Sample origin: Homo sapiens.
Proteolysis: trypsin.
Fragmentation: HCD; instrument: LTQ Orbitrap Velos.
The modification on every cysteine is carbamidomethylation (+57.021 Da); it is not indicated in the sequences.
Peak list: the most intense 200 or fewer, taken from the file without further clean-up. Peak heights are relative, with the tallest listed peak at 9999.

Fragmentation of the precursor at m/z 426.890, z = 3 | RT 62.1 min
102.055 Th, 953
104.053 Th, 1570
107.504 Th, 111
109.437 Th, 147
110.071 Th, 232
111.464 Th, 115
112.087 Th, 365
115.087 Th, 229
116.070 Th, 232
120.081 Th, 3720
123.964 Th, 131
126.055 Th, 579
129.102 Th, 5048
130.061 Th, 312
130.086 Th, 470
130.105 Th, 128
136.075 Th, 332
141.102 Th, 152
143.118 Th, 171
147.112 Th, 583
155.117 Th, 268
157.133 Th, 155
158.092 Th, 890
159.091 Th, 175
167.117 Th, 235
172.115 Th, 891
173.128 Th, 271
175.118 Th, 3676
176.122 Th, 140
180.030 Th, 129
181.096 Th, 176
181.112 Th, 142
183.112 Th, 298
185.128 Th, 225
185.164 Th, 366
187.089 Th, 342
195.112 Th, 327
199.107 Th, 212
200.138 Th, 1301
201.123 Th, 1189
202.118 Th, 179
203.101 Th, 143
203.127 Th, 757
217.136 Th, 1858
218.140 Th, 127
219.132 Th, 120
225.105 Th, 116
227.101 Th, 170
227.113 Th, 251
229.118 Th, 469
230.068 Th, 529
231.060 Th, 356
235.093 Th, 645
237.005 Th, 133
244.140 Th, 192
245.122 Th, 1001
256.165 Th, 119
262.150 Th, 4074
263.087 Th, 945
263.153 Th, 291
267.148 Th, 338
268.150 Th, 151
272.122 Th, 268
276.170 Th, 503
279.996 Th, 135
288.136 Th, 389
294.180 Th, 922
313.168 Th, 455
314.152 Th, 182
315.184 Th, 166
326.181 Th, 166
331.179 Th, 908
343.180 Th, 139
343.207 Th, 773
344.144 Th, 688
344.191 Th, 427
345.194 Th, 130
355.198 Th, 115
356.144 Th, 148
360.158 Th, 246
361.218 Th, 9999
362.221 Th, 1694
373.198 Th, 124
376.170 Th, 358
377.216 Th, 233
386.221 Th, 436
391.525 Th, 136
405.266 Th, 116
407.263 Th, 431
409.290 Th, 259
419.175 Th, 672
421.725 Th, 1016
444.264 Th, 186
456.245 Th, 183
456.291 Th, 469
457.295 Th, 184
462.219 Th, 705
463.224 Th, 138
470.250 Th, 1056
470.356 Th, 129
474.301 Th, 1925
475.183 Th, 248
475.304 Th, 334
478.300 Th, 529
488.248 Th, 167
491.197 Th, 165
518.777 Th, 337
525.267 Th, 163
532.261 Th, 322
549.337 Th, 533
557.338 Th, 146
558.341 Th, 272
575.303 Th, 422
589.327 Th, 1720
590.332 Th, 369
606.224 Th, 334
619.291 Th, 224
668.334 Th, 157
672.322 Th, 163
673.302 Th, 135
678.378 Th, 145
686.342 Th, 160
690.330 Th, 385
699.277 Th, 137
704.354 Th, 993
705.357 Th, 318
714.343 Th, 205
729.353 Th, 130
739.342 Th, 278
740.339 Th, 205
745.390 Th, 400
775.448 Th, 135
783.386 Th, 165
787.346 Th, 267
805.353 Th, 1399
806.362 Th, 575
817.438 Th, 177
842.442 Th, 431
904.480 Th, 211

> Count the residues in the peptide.
Residue count: 11.

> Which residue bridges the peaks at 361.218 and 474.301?
The gap is 113.083, which matches leucine or isoleucine (L/I), residue mass 113.084.

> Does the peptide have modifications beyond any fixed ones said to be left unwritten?
No, none.

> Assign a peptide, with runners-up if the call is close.
AKMMLDDIVSR [98%]

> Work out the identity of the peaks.
y1 (175.118), y2 (262.150), y3 (361.218), y3²⁺ (181.112), y4 (474.301), y5 (589.327), y6 (704.354), y7 (817.438), b2 (200.138), b3 (331.179), b4 (462.219), b5 (575.303), b6 (690.330), b7 (805.353), y1-NH3 (158.092), y2-H2O (244.140), y2-NH3 (245.122), y3-H2O (343.207), y3-NH3 (344.191), y4-H2O (456.291), y6-H2O (686.342), b2-NH3 (183.112), b3-H2O (313.168), b3-NH3 (314.152), b6-H2O (672.322), b6-NH3 (673.302), b7-H2O (787.346), internal LD-CO (201.123), internal LD (229.118), internal DD (231.060), internal MM-CO (235.093), internal MM (263.087), internal LDD (344.144), internal MLD (360.158), internal MML (376.170), internal MLDD (475.183), internal MMLD (491.197), imm. M (104.053), imm. R-NH3 (112.087), y1 iso1 (176.122), y2 iso1 (263.153), y3-NH3 iso1 (345.194), y3 iso1 (362.221), y4-H2O iso1 (457.295), b4 iso1 (463.224), y4 iso1 (475.304), y5 iso1 (590.332), y6 iso1 (705.357), b7 iso1 (806.362)

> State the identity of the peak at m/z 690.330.
m/z 690.330 is labelled b6, which refers to the first 6 residues (AKMMLD), charge 1+.